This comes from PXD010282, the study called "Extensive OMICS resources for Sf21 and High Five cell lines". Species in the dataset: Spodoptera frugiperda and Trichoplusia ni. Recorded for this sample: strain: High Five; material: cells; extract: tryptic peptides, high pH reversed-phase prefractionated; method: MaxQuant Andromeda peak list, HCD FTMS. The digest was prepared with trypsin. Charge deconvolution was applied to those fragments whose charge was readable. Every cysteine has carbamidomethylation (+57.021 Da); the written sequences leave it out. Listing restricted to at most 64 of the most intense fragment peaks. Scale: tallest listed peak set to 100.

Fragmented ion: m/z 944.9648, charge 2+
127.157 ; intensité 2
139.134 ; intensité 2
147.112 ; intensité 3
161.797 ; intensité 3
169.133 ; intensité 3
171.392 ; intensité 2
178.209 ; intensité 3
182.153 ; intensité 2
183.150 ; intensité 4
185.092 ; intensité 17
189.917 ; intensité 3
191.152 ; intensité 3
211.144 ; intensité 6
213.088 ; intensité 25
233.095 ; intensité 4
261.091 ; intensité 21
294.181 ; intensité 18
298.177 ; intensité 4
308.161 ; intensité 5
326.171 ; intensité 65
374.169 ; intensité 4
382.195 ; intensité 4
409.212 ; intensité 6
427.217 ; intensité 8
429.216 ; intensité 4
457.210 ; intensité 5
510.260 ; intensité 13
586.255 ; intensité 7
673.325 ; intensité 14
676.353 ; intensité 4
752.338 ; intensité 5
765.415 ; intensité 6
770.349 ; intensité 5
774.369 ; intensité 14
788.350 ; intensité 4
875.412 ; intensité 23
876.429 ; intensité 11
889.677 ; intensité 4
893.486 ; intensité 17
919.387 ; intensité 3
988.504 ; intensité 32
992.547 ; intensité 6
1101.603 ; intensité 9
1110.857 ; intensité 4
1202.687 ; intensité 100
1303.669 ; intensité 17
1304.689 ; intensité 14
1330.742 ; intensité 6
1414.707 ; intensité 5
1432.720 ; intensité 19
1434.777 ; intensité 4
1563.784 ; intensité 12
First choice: DPLMETTLLTTYTDFK (99%)
Modifications: none | Theoretical neutral mass: 1887.9176 Da | Precursor error: -1.3 ppm | Intensity explained: 62% | Bond coverage: 13 of 15 | Observed mass: 1887.915 Da
Marked peaks:
b3+	326.171
y8+	988.504
b2+	213.088
y7+	875.412
internal ME	261.091
y12+	1432.720
y2+	294.181
a2+	185.092
y11+	1303.669
y5+	673.325
y6+	774.369
y4+	510.260
y13+	1563.784
y9+	1101.603
b5+	586.255
y3+	409.212
internal PL	211.144
b7-H2O+	770.349
b4+	457.210
y12-H2O+	1414.707
b3-H2O+	308.161
internal ME-CO	233.095
a4+	429.216
internal PL-CO	183.150
b7+	788.350
a3+	298.177
y1+	147.112